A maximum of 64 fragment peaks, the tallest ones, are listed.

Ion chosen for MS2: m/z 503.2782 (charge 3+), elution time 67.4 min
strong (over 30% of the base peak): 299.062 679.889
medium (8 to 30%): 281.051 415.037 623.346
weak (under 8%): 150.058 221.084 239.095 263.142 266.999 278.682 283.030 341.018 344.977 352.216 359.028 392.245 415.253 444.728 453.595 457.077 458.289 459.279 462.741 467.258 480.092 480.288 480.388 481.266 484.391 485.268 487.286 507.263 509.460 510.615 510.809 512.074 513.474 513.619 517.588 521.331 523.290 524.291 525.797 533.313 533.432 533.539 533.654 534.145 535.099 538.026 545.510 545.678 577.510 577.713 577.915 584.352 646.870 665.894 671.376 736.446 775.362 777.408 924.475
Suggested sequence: SQRLVFNRPFLM - confident
Backbone bonds with an ion: 6 of 11
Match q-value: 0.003
Species: Homo sapiens
Neutral mass: 1506.813 Da
Peak assignments: y(1) (150.058); y(2) (263.142); y(7)(2+) (462.741); y(4) (507.263); b(5) (584.352); b(10)(2+) (623.346); y(10)(2+) (646.870); b(11)-NH3(2+) (671.376); b(11)(2+) (679.889); y(6) (777.408); y(7) (924.475)

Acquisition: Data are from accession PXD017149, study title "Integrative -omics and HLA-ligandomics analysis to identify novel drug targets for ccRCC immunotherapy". Organism: Homo sapiens. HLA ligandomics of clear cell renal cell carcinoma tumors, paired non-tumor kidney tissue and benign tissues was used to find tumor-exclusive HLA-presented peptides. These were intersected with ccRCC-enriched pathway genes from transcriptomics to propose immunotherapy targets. Conditions of this sample: material: non-tumor kidney tissue; clinical group: non-tumor tissue of ccRCC patient. The peptides under study were measured in the absence of a protease digestion step. Fragmentation by CID; spectra measured on LTQ Orbitrap.